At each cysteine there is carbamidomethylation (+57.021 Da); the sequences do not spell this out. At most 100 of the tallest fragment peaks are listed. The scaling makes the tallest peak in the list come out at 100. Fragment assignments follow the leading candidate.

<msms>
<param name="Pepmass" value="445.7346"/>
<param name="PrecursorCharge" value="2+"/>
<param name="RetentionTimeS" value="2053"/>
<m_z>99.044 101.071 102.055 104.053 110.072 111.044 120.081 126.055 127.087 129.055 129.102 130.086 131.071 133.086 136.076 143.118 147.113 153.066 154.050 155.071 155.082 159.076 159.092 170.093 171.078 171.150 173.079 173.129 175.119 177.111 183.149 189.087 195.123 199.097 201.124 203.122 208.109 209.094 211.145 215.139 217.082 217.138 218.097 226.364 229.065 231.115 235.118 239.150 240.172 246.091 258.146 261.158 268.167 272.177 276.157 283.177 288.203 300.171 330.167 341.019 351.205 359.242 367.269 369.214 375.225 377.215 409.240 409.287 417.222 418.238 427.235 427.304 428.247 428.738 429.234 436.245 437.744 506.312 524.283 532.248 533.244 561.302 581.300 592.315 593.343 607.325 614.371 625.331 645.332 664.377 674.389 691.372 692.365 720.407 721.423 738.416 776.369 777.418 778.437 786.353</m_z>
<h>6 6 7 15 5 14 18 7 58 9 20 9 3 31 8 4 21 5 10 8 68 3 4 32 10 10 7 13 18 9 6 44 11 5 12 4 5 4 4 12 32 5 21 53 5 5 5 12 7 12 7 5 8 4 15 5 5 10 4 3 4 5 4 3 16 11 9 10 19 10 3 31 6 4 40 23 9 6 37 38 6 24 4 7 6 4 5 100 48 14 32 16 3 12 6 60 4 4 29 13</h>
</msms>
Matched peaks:
- 147.113: y(1) +K
- 276.157: y(2) +E
- 375.225: y(3) +V
- 561.302: y(4) +W
- 674.389: y(5) +L
- 217.082: b(2) +SE
- 330.167: b(3) +L
- 129.102: y(1)-H2O
- 130.086: y(1)-NH3
- 258.146: y(2)-H2O
- 189.087: a(2)
- 102.055: Imm-E
- 159.092: Imm-W
Candidates, best first:
- SELWVEK (90%)
PTMs: none
Molecular formula: C41H63N9O13
Calculated monoisotopic mass: 889.4545 Da
Precursor error: +0.1 ppm
Explained intensity: 16%
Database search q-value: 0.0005
Source protein: Inositol 1,4,5-trisphosphate-gated calcium channel ITPR2 (ITPR2, Q14571)
Position in protein: 1126-1132
Organism: Homo sapiens
Order taken from the database: S1-E2

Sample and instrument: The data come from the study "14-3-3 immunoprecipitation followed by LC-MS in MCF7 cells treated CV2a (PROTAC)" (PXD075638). The sample was obtained from Homo sapiens. Pan-14-3-3 antibody immunoprecipitation from 1 mg lysate on protein A/G magnetic beads, on-bead trypsin digestion, C18 desalting; nanoLC C18 50 cm, 68 min gradient, Orbitrap Exploris 480, DDA HCD positive mode. Recorded for this sample: strain: MCF7; material: cells; extract: pan-14-3-3 immunoprecipitation. The protease here was trypsin. Instrument: Orbitrap Exploris 480; fragmentation: HCD.